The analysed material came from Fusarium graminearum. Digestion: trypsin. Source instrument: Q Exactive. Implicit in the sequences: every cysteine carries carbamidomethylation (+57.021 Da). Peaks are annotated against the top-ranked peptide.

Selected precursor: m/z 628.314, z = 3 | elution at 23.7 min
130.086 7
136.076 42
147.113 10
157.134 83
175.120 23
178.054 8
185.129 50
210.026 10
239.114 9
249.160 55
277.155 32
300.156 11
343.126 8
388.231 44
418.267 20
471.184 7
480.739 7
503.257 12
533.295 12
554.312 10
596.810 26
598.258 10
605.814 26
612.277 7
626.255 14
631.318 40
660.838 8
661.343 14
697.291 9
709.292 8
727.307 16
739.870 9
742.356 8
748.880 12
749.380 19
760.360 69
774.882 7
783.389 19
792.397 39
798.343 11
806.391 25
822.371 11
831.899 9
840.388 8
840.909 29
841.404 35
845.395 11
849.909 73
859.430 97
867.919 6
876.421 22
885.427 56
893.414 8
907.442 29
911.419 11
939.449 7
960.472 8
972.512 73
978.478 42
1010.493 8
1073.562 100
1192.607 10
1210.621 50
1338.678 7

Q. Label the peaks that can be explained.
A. 157.134 [a(2)] | 175.120 [y(1)] | 185.129 [b(2)] | 239.114 [int HT] | 300.156 [b(3)] | 388.231 [y(3)] | 503.257 [y(4)] | 596.810 [y(10)-H2O^2+] | 605.814 [y(10)^2+] | 631.318 [y(5)] | 660.838 [y(11)-H2O^2+] | 661.343 [y(11)-H2O^2+ isotope] | 739.870 [y(13)-H2O^2+] | 742.356 [y(6)-H2O] | 748.880 [y(13)^2+] | 749.380 [y(13)^2+ isotope] | 760.360 [y(6)] | 783.389 [y(14)-H2O^2+] | 792.397 [y(14)^2+] | 840.909 [y(15)-H2O^2+] | 841.404 [y(15)-H2O^2+ isotope] | 849.909 [y(15)^2+] | 859.430 [y(7)] | 876.421 [y(16)-H2O^2+] | 885.427 [y(16)^2+] | 893.414 [b(9)-H2O] | 911.419 [b(9)] | 972.512 [y(8)] | 1073.562 [y(9)] | 1192.607 [y(10)-H2O] | 1210.621 [y(10)] | 1338.678 [y(11)]

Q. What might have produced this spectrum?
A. LADSGTQHTIVEQDNVR
Estimated probability: 99%
Probably mixed in: LYATGSEDGTIK, charge 2, m/z 627.81; its peaks: 147.113 [y(1)] | 277.155 [b(2)] | 418.267 [y(4)] | 533.295 [y(5)] | 806.391 [y(8)] | 907.442 [y(9)] | 978.478 [y(10)]